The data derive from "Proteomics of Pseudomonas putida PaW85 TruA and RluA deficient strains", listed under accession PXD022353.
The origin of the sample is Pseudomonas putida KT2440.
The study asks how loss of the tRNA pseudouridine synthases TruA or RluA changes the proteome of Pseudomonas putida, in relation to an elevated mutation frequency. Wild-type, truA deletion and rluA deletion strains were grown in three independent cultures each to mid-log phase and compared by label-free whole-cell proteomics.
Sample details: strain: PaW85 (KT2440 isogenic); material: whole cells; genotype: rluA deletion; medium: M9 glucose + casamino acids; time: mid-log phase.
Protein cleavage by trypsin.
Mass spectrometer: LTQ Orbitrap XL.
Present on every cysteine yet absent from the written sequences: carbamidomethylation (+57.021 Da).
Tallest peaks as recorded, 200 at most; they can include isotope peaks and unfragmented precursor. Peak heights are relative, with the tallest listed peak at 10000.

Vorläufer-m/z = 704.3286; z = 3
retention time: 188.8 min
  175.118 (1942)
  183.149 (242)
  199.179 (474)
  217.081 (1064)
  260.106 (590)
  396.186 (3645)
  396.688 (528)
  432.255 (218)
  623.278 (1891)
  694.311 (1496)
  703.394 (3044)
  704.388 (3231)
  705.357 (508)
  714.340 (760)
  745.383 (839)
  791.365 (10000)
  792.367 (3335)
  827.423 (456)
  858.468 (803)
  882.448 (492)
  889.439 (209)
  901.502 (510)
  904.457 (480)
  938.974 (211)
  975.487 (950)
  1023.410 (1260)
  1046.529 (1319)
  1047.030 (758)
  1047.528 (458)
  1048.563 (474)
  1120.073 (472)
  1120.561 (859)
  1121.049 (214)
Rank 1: MDYELQEGGIALPAGFEDR
Estimated confidence: 0.90
Modified residues: none | Formula: C92H139N23O32S | Calculated mass: 2109.9677 Da | Error: -1.8 ppm | Share of listed intensity explained: 58% | Bonds covered: 7 of 18 | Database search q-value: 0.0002 | From protein: DUF1795 domain-containing protein (PP_3107, Q88I92) | Taxon: Pseudomonas putida
Peak identities: 175.12 y1, 396.19 y7^2, 396.69 y7^2 iso1, 623.28 y5, 694.31 y6, 791.37 y7, 792.37 y7 iso1, 904.46 y8, 975.49 y9, 1023.41 b9